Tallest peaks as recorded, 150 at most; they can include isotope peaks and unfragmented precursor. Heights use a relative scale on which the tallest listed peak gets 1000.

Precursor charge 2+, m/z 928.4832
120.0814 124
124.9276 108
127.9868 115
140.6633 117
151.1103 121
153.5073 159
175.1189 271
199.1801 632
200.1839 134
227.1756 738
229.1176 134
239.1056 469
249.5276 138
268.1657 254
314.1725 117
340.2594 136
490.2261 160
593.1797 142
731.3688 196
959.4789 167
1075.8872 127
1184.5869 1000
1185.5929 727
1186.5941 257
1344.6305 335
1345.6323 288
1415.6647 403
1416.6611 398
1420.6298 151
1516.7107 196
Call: IILTAC[+57.0215]PQDLIQAEDR
How sure: 99%
Molecular formula: C79H134N22O27S
Theoretical neutral mass: 1854.9509 Da
Bonds covered: 9 of 15
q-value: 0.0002
Source protein: Nuclear pore complex protein Nup205 (NUP205, Q92621)
Position in protein: 1292-1307
Protein's organism: Homo sapiens
Measured neutral mass: 1854.952 Da
Cleavage: one end was not made by the enzyme
Labelled peaks:
1184.5869 → y10
227.1756 → b2
1185.5929 → y10 isotope
199.1801 → a2
1415.6647 → y12
1416.6611 → y12 isotope
1344.6305 → y11
1345.6323 → y11 isotope
175.1189 → y1
1186.5941 → y10 2nd isotope
731.3688 → y6
1516.7107 → y13
959.4789 → y8
490.2261 → y4
340.2594 → b3
200.1839 → a2 isotope
229.1176 → internal-DL

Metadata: The sample comes from Homo sapiens. Sample conditions: strain: SMS-CTR; material: rhabdomyosarcoma cell line; genotype: HRAS Q61K mutant; extract: multiplexed kinase inhibitor bead enrichment. The proteins had been digested by trypsin. Peptides were fragmented with HCD and the spectra were recorded on Q Exactive HF.